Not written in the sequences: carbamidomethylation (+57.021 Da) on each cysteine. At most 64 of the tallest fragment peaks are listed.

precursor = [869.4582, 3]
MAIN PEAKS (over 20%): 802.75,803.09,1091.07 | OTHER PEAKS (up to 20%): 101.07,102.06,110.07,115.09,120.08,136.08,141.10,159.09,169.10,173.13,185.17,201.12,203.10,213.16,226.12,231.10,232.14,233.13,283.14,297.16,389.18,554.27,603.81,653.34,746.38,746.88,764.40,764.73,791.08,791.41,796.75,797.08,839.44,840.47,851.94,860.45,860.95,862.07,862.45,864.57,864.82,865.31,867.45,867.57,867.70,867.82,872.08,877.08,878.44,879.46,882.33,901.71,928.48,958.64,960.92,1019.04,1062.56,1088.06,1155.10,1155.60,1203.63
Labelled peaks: y2 = 232.14, y15++ = 840.47, y18++ = 1019.04, y19++ = 1062.56, y20++ = 1091.07, y21++ = 1155.10, y22++ = 1203.63, y22+++ = 802.75, b2 = 201.12, b14++ = 746.88, a2 = 173.13, internal-PQG = 283.14, immonium Q = 101.07, immonium H = 110.07, immonium F = 120.08, immonium W = 159.09, y22+++ M+1 = 803.09, y21++ M+1 = 1155.60
Leading candidate: SLPQGSGNWAQLRPLLVTFGHDGR
Confidence in the match: 90%
Close rivals: none
Precursor error: +0.5 ppm | Source protein: Bone morphogenetic protein 4 (BMP4, P12644) | Location: 257-280 | Order taken from the database: S1-L2, G7-W9, A10-P14, L15-D22, G23-R24

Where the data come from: Species of origin: Homo sapiens. Cleaved with trypsin. How were the ions fragmented? By HCD.